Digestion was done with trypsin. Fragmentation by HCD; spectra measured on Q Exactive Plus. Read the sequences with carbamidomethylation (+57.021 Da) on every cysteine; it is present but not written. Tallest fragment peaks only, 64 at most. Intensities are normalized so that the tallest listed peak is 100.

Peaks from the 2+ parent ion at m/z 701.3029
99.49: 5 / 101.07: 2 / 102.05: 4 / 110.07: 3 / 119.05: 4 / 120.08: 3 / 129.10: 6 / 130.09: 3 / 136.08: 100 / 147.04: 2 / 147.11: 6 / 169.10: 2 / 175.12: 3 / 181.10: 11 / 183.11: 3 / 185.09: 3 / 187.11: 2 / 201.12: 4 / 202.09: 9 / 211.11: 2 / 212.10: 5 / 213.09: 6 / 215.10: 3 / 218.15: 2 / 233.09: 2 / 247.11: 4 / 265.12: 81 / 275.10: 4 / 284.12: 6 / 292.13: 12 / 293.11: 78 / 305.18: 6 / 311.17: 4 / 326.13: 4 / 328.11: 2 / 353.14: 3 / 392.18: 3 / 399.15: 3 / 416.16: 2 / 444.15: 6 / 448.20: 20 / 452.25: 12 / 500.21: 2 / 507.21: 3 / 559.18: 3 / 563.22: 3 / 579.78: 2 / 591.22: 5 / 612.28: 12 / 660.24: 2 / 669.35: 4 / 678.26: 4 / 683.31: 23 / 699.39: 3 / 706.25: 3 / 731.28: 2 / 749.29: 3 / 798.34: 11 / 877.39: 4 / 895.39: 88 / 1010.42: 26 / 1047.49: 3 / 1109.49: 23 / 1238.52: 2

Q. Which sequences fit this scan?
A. YQ[+0.9840]VDPDACFSAK
P(correct): 0.99

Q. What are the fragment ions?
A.
| m/z | ion |
|---|---|
| 120.08 | immonium F |
| 129.10 | y1-18 |
| 130.09 | y1-17 |
| 136.08 | immonium Y |
| 147.11 | y1 |
| 185.09 | internal DP-28 |
| 187.11 | internal VD-28 |
| 201.12 | y2-17 |
| 213.09 | internal DP |
| 215.10 | internal VD |
| 218.15 | y2 |
| 265.12 | a2 |
| 275.10 | b2-18 |
| 284.12 | internal PDA |
| 293.11 | b2 |
| 305.18 | y3 |
| 328.11 | internal DPD |
| 392.18 | b3 |
| 399.15 | internal DPDA |
| 444.15 | internal PDAC |
| 448.20 | y8^2 |
| 452.25 | y4 |
| 507.21 | b4 |
| 591.22 | internal PDACF |
| 612.28 | y5 |
| 678.26 | internal PDACFS |
| 683.31 | y6 |
| 798.34 | y7 |
| 877.39 | y8-18 |
| 895.39 | y8 |
| 1010.42 | y9 |
| 1109.49 | y10 |
| 1238.52 | y11 |

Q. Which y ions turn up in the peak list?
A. y1, y2, y3, y4, y5, y6, y7, y8, y9, y10 and y11.

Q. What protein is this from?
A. Non-selective voltage-gated ion channel VDAC1 (Vdac1, Q60932), residues 238 to 249.

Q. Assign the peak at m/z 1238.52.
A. The ion at m/z 1238.52 is y11, corresponding to the last 11 residues (QVDPDACFSAK), charge 1+.

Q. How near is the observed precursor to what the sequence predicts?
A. Theoretical m/z 701.3032; mass error -0.4 ppm.